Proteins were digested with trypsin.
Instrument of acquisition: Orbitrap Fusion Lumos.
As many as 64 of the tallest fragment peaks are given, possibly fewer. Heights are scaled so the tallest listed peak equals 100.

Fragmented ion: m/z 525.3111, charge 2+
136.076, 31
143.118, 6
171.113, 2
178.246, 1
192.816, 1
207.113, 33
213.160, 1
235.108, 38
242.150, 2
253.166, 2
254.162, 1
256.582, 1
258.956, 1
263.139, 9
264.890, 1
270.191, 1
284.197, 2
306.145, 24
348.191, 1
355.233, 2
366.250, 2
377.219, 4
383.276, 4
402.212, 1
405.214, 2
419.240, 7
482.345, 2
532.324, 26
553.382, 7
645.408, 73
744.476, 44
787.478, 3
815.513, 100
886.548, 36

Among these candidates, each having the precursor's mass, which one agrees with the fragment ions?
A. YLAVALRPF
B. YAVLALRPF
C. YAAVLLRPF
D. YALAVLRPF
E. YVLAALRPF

C (YAAVLLRPF). Looking at matched b and y ions, we get 6 for A, 7 for B, 11 for C, 8 for D and 5 for E.

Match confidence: 0.99
Matched peaks:
| m/z | ion |
|---|---|
| 136.076 | Imm-Y |
| 143.118 | int AV-CO |
| 171.113 | int AV |
| 207.113 | a2 |
| 213.160 | int VL |
| 235.108 | b2 |
| 242.150 | int AAV |
| 254.162 | int RP |
| 263.139 | y2 |
| 270.191 | int LR |
| 284.197 | int AVL |
| 306.145 | b3 |
| 355.233 | int AAVL |
| 377.219 | a4 |
| 383.276 | int LLR |
| 402.212 | y3-NH3 |
| 405.214 | b4 |
| 419.240 | y3 |
| 482.345 | int VLLR |
| 532.324 | y4 |
| 645.408 | y5 |
| 744.476 | y6 |
| 787.478 | b7 |
| 815.513 | y7 |
| 886.548 | y8 |